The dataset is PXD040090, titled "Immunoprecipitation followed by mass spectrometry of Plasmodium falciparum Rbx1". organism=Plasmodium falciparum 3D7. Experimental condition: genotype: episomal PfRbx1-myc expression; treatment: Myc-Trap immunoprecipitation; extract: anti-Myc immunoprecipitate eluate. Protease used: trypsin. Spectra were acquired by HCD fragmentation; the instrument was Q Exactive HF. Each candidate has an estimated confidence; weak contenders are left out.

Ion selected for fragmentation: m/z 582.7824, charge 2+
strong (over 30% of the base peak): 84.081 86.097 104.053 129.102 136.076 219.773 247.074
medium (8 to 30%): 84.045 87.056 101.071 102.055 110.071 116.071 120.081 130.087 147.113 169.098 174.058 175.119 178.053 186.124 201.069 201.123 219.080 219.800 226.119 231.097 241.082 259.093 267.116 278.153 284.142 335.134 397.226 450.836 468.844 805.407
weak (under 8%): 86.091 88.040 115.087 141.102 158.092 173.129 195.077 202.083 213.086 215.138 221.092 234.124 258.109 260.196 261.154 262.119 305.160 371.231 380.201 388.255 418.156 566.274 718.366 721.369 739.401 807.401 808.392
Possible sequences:
  MDISSNEQIK - 0.99
Elemental formula: C47H81N13O19S; Precursor mass error: +0.9 ppm; Intensity explained: 45%; Protein match: Cullin-like protein, putative (PF3D7_0629800, C6KTD3); Protein's organism: Plasmodium falciparum
Annotated peaks: 84.045 [immonium E-H2O] | 84.081 [immonium K-NH3] | 86.097 [immonium L/I] | 87.056 [immonium N] | 88.040 [immonium D] | 101.071 [immonium Q] | 102.055 [immonium E] | 104.053 [immonium M] | 129.102 [y1-H2O] | 130.087 [y1-NH3] | 147.113 [y1] | 219.080 [a2] | 247.074 [b2] | 260.196 [y2] | 371.231 [y3-NH3] | 388.255 [y3] | 418.156 [int SSNE] | 718.366 [y6] | 805.407 [y7]